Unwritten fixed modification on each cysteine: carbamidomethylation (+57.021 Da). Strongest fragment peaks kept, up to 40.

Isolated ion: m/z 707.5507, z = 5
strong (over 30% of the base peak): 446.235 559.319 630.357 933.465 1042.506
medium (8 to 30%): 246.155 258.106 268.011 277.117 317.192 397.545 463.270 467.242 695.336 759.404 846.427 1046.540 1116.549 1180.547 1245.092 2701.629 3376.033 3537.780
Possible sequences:
* KKANVEDFPTCIHLVSDEFEQLSSEALEAAR, probability 0.90
Modifications: only the fixed ones | Molecular formula: C153H241N41O53S | Cleavages seen: 11 of 30 | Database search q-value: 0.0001 | Precursor neutral mass: 3532.717 Da | Order not shown by the fragments: K1-E18, F19-E20, A30-R31
Labelled peaks: [(246.155, "y2"), (258.106, "internal EQ"), (277.117, "internal EF"), (317.192, "y3"), (446.235, "y4"), (467.242, "y9 2+"), (559.319, "y5"), (630.357, "y6"), (695.336, "b18 3+"), (759.404, "y7"), (846.427, "y8"), (933.465, "y9"), (1042.506, "b18 2+"), (1046.540, "y10"), (1180.547, "b20 2+")]

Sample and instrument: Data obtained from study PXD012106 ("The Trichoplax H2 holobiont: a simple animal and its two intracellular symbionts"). Sample species: Trichoplax sp. H2. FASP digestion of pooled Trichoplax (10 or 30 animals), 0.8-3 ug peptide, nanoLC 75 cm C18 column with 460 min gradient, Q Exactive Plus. Sample details: material: whole animals. The protein sample was treated with trypsin for digestion. The spectra were recorded with HCD fragmentation.